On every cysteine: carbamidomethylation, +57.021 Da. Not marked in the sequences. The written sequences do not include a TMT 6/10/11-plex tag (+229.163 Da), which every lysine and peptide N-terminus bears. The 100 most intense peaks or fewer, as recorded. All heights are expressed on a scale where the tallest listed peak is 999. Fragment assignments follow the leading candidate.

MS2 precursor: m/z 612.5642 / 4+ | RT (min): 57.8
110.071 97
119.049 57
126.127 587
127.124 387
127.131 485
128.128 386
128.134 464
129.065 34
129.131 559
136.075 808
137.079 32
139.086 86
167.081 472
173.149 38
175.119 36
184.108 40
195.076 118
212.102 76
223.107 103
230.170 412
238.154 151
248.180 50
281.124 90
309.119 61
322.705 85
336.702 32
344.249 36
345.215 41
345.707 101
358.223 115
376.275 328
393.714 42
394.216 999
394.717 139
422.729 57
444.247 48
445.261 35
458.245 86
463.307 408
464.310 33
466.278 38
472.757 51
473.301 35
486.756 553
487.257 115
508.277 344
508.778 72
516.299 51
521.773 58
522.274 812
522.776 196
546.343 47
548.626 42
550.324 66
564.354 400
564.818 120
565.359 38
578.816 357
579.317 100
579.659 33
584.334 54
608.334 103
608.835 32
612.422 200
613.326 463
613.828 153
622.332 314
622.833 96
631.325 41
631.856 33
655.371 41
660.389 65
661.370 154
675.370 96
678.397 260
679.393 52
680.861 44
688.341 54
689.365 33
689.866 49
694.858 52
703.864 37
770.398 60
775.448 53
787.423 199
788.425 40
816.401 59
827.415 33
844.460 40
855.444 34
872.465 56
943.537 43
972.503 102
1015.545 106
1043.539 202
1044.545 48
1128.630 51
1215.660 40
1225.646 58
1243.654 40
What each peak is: 376.275: y1 | 463.307: y2 | 564.354: y3 | 678.397: y4 | 775.448: y5 | 473.301: b2 | 336.702: b4^2 | 787.423: b5 | 394.216: b5^2 | 422.729: b6^2 | 458.245: b7^2 | 972.503: b8 | 486.756: b8^2 | 1043.539: b9 | 522.274: b9^2 | 578.816: b10^2 | 1243.654: b11 | 622.332: b11^2 | 546.343: y3-H2O | 660.389: y4-H2O | 661.370: y4-NH3 | 943.537: y7-H2O | 584.334: b3-NH3 | 655.371: b4-NH3 | 770.398: b5-NH3 | 827.415: b6-NH3 | 1225.646: b11-H2O | 1015.545: a9 | 1215.660: a11 | 129.065: internal GA | 184.108: internal PN-CO | 212.102: internal PN | 136.075: Imm-Y | 230.170: cleaved tag | 126.127: tag reporter | 127.124: tag reporter | 127.131: tag reporter | 128.128: tag reporter | 128.134: tag reporter | 129.131: tag reporter | 137.079: Imm-Y isotope | 394.717: b5^2 isotope | 464.310: y2 isotope | 487.257: b8^2 isotope | 522.776: b9^2 isotope | 565.359: y3 isotope | 579.317: b10^2 isotope | 622.833: b11^2 isotope | 788.425: b5 isotope | 1044.545: b9 isotope
Peptide: RSQAN(deam)GAGALSY(ph)VSPNTSK
Confidence: fairly confident
Modifications: deamidation on N5 and phosphorylation on Y12; Calculated mass: 2446.2259 Da; Explained intensity: 71%; Backbone bonds with an ion: 14 of 18; Protein: Poly(A)-specific ribonuclease PARN (PARN, O95453); Position in protein: 150-168; Neutral mass: 2446.228 Da; Order taken from the database: R1-S2, Q3-A4, Y12-S14

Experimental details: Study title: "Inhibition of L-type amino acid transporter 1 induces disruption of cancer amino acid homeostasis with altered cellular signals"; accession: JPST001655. Organism: Homo sapiens. Tryptic phosphopeptides enriched by Fe(III)-IMAC, TMT 10-plex labeled, mixed, high pH C18 fractionated; nano LC-MS/MS on Q Exactive, MS2-based TMT quantitation. Sample details: material: biliary tract cancer cells; strain: KKU-100; time: 15 min; extract: Fe(III)-IMAC phosphopeptide enrichment. The digest was prepared with trypsin. Note that the instrument was Q Exactive.